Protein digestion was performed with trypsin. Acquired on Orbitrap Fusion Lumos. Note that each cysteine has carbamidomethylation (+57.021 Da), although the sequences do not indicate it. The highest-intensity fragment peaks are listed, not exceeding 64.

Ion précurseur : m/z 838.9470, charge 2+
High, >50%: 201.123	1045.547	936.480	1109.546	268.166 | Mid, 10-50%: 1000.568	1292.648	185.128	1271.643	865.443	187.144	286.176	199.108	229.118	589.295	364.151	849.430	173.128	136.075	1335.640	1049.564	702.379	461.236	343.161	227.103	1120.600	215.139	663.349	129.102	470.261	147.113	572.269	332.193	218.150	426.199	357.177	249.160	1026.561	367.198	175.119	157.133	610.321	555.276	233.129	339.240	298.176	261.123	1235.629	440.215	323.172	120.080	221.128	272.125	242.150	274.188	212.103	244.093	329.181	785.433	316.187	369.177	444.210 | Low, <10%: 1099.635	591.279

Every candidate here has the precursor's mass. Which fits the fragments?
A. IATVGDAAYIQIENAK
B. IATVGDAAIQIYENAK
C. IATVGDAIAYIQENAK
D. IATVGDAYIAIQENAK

C fits best. A count of matched b and y ions gives 11 for A, 11 for B, 14 for C and 12 for D.

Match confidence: secure, 99%
What each peak is: {"y1+": 147.113, "y2+": 218.150, "y3+": 332.193, "y4+": 461.236, "y5+": 589.295, "y6+": 702.379, "y7+": 865.443, "y8+": 936.480, "y9+": 1049.564, "y10+": 1120.600, "y11+": 1235.629, "y12+": 1292.648, "b2+": 185.128, "b3+": 286.176, "y1-H2O+": 129.102, "y2-NH3+": 201.123, "y4-NH3+": 444.210, "y5-NH3+": 572.269, "b3-H2O+": 268.166, "b7-H2O+": 610.321, "a2+": 157.133, "internal IQ": 242.150, "internal EN": 244.093, "internal VGD": 272.125, "internal ATVG": 329.181, "internal VGDA": 343.161, "internal GDAI": 357.177, "Imm-Y": 136.075}